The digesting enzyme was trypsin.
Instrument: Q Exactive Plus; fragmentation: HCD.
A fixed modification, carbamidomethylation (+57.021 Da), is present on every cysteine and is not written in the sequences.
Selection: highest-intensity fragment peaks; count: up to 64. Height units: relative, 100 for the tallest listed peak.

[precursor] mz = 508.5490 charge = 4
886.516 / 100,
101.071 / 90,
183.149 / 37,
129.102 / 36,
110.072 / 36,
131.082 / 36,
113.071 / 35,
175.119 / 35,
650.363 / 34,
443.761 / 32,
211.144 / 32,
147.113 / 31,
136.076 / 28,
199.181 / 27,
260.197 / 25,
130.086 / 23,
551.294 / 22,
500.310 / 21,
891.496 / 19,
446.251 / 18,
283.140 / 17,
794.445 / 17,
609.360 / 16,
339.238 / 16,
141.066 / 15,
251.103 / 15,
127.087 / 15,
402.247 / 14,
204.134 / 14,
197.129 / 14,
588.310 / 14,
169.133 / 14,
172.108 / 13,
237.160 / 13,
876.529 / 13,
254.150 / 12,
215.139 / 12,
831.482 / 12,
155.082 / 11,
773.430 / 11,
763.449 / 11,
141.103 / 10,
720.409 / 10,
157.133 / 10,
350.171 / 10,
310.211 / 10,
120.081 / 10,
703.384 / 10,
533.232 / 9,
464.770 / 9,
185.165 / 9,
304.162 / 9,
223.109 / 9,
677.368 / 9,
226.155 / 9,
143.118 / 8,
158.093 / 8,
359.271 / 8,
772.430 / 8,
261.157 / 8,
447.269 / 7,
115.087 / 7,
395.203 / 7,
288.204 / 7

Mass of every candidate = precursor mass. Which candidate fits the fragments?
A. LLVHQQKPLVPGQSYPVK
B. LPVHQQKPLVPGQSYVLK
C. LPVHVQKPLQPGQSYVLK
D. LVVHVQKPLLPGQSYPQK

The answer is B. Looking at matched b and y ions, we get 2 for A, 13 for B, 10 for C and 1 for D.

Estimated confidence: high, 99%
Ion assignments:
imm. Q 101.07
imm. H 110.07
y1-H2O 129.10
y1-NH3 130.09
imm. Y 136.08
y1 147.11
a2 183.15
b2 211.14
internal VPG 254.15
y2 260.20
internal PGQ 283.14
b3 310.21
internal KPL 339.24
internal SYV 350.17
y3 359.27
y8²⁺ 446.25
b4 447.27
b8²⁺ 464.77
internal PGQSY 533.23
y5 609.36
b6 703.38
y13-NH3²⁺ 720.41
y7 794.45
b7 831.48
y8 891.50